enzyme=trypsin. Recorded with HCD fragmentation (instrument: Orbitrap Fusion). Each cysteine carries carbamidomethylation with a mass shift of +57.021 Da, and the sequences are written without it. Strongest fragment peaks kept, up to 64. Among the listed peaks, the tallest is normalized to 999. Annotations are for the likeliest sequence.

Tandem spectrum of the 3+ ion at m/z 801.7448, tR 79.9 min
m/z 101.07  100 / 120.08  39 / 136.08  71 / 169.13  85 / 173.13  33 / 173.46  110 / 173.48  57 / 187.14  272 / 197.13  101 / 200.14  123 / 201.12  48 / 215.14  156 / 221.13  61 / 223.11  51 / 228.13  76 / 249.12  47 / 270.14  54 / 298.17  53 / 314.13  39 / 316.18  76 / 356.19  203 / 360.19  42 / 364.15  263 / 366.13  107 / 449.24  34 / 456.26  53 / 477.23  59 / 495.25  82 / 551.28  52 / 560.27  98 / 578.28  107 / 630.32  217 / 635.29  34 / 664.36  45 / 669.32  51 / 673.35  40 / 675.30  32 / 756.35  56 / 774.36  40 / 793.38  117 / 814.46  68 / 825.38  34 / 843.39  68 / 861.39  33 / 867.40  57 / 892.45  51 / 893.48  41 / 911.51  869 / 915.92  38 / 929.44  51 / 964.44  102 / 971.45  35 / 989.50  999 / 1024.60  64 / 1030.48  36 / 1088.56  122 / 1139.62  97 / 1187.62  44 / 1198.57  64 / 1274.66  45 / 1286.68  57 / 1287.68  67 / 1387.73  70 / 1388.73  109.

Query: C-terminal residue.
The residue is arginine (R).

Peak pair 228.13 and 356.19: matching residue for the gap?
The observed gap, 128.06, agrees with the residue mass of glutamine (Q), 128.06.

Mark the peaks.
imm(Q) = 101.07, imm(Y) = 136.08, a2 = 200.14, y4-17^2 = 223.11, b2 = 228.13, int PAT = 270.14, int PDT = 314.13, b3 = 356.19, int PVY = 360.19, y9^2 = 495.25, y6 = 630.32, b6 = 669.32, int PDTPYT = 675.30, y7 = 793.38, y8 = 892.45, b8 = 929.44, y9 = 989.50, b9 = 1030.48, y10 = 1088.56, y11 = 1187.62, b11-18 = 1198.57, y12 = 1274.66

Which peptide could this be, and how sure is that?
1. NLQPDTPYTVSVVPVYPATEGR, 99%